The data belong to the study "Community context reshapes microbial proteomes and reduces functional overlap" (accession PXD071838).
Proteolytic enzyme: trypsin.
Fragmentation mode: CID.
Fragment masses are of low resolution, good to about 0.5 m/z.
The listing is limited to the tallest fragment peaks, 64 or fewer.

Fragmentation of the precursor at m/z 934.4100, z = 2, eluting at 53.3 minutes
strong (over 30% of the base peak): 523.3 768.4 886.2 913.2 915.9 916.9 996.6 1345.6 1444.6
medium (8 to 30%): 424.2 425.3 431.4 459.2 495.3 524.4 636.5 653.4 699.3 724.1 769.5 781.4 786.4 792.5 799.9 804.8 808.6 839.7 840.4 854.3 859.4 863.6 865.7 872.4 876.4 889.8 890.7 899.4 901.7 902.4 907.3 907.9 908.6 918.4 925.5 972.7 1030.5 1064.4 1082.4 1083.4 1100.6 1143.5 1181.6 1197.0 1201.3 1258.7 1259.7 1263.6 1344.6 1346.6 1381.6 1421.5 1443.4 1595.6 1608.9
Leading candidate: M[Oxidation]IYVSDM[Oxidation]DIDEVSYR
Confidence: very high, 99%
Modified residues: oxidation on M1 and oxidation on M7; Formula: C79H122N18O30S2; Mass error: +2.1 ppm; Matched intensity: 39%; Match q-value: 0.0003; Observed mass: 1866.805 Da; Order not shown by the fragments: M1-Y3, D8-I9, S13-R15
Ions assigned: 425.3 = y(3), 653.4 = y(5), 768.4 = y(6), 996.6 = y(8), 1143.5 = y(9), 1258.7 = y(10), 1345.6 = y(11), 1444.6 = y(12), 424.2 = b(3), 523.3 = b(4), 872.4 = b(7), 1100.6 = b(9), 1344.6 = b(11), 854.3 = b(7)-H2O, 495.3 = a(4), 925.5 = parent-H2O^2, 769.5 = y(6) isotope, 1259.7 = y(10) isotope, 1346.6 = y(11) isotope